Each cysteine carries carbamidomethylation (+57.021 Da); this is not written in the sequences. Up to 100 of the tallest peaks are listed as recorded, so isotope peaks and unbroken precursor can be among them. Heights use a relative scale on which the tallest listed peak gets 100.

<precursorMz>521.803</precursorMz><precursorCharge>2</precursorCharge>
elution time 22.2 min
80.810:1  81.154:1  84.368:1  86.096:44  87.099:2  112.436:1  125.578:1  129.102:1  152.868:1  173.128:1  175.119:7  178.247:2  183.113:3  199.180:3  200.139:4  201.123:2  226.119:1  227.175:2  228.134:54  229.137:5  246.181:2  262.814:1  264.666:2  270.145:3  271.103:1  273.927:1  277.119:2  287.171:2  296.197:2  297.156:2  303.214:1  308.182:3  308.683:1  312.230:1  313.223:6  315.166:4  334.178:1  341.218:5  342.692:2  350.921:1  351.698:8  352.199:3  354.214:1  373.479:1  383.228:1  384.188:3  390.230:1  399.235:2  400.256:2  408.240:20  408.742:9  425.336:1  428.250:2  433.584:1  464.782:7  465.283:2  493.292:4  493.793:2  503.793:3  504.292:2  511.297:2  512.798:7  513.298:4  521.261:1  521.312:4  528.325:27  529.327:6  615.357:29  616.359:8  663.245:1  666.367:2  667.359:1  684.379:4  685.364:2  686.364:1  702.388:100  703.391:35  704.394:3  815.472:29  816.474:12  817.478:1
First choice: GGLLSSPQKR
P(correct): 99%
Intensity explained: 89%
Bond coverage: 8 of 9
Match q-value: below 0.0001
Order not shown by the fragments: P7-Q8
Peak identities: 702.39 y6, 228.13 b3, 86.10 L/I immonium, 703.39 y6 isotope, 815.47 y7, 615.36 y5, 528.33 y4, 408.24 y7(2+), 816.47 y7 isotope, 408.74 y7(2+) isotope, 616.36 y5 isotope, 351.70 y6(2+), 175.12 y1, 464.78 y8(2+), 512.80 prec-H2O(2+), 313.22 a4, 529.33 y4 isotope, 341.22 b4, 229.14 b3 isotope, 200.14 a3, 684.38 y6-H2O, 513.30 prec-H2O(2+) isotope, 493.29 y9(2+), 308.18 y5(2+), 183.11 internal-LS-H2O, 199.18 internal-LL-CO, 704.39 y6 2nd isotope, 352.20 y6(2+) isotope, 465.28 y8(2+) isotope, 399.24 y7-H2O(2+), 201.12 internal-LS, 400.26 a5, 87.10 L/I immonium isotope, 227.18 internal-LL, 685.36 y6-NH3, 493.79 y9(2+) isotope, 342.69 y6-H2O(2+), 511.30 y4-NH3, 428.25 b5, 817.48 y7 2nd isotope, 303.21 y2, 354.21 internal-PQK, 226.12 internal-PQ, 173.13 internal-LS-CO, 308.68 y5(2+) isotope, 686.36 y6-NH3 isotope

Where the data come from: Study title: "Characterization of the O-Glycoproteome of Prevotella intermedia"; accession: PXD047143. The sample was sourced from Prevotella intermedia ATCC 25611 = DSM 20706. The sample: strain: ATCC 25611. For digestion, trypsin was used. The measurements were made on Orbitrap Fusion Lumos.